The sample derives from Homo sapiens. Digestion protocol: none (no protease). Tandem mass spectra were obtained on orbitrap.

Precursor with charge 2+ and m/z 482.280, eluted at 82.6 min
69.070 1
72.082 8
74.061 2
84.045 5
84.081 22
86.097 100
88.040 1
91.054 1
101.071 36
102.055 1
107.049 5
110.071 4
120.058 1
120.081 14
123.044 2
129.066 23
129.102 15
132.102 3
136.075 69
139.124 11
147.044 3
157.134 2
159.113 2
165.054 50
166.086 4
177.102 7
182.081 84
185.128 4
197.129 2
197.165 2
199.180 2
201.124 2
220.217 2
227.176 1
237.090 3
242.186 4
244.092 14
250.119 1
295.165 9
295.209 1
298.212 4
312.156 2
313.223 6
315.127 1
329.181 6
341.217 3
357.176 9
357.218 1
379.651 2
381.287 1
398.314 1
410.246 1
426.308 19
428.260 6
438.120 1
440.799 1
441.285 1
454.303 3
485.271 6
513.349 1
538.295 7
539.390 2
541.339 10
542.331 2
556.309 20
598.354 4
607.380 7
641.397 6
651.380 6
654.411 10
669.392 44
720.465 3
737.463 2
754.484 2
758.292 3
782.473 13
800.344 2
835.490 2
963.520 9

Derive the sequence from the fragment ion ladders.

Precursor neutral mass is 962.545 Da (m/z 482.280, charge state 2+).

y series from the C-terminal end, starting value H2O + H+ (19.018):
y1 182.081: +163.063 = Y
y2 295.165: +113.084 = L/I
y(n) 607.380: +312.215 = possibly R + R
y(n) 720.465: +113.085 = L/I
y(n) 835.490: +115.025 = D
Mass difference, last y ion to MH+: 128.06 = possibly Q, or A + G

b ladder as read from the N-terminus, with a proton (1.007) as the base:
b(n) 129.066: +128.059 = possibly Q, or A + G
b(n) 244.092: +115.026 = D
b(n) 357.176: +113.084 = L/I
b(n) 485.271: +128.095 = K
b(n) 556.309: +71.038 = A
b(n) 669.392: +113.083 = L/I
b(n) 782.473: +113.081 = L/I
The last b ion falls 163.07 short of MH+ minus water, which corresponds to Y

So far the sequence reads {128.059}DLKALLY, with masses in place of the unread parts. L stands for leucine or isoleucine, which have the same mass.

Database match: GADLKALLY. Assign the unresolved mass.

- GA: calculated 128.059, observed 128.059
Whole peptide: calculated 962.544 Da, measured 962.545.

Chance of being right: 99%
What each peak is: 182.081 = y1, 295.165 = y2, 607.380 = y5, 720.465 = y6, 835.490 = y7, 129.066 = b2, 244.092 = b3, 357.176 = b4, 485.271 = b5, 556.309 = b6, 669.392 = b7, 782.473 = b8, 538.295 = b6-18, 651.380 = b7-18, 101.071 = a2, 329.181 = a4, 641.397 = a7, 754.484 = a8, 157.134 = AL-28 internal, 185.128 = AL internal, 199.180 = LL-28 internal, 227.176 = LL internal, 242.186 = LK internal, 298.212 = ALL internal, 313.223 = LKA internal, 426.308 = LKAL internal, 84.081 = Imm-K-17, 86.097 = Imm-L/I, 88.040 = Imm-D, 136.075 = Imm-Y